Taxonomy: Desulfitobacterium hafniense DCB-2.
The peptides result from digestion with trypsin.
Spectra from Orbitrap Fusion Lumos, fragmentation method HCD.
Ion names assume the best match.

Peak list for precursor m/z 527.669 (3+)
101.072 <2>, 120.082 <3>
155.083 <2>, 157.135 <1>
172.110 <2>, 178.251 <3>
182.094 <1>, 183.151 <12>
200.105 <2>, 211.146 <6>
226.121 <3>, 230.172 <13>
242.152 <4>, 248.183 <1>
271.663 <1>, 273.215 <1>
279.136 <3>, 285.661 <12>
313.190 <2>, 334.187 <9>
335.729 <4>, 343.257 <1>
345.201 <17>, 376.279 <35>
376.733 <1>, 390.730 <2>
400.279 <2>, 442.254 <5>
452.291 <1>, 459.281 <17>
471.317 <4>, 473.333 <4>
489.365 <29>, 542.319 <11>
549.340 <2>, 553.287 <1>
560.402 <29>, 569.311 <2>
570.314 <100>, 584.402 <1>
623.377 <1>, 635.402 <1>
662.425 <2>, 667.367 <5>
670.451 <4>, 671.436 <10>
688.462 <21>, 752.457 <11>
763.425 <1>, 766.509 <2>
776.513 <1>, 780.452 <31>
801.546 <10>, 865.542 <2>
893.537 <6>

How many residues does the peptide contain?
10 residues long.

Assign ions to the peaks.
y1+ +K[TMT6plex] 376.279
y2+ +I 489.365
y3+ +A 560.402
y4+ +Q 688.462
y5+ +I 801.546
b1+ +[TMT6plex]-D 345.201
b2+ +P 442.254
b3+ +Q 570.314
b4+ +P 667.367
b5+ +L 780.452
b6+ +I 893.537
y4-H2O+ 670.451
y4-NH3+ 671.436
b3-NH3+ 553.287
b5-NH3+ 763.425
a3+ 542.319
a5+ 752.457
a6+ 865.542
int(QA-CO) 172.110
int(PL-CO) 183.151
int(QA) 200.105
int(PL) 211.146
int(PQ) 226.121
int(IQ) 242.152
int(IQA) 313.190
int(QPLI) 452.291
imm Q 101.072
intact tag 230.172

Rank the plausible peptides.
[TMT6plex]-DPQPLIQAIK[TMT6plex] - confident, 99%

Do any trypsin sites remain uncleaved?
No.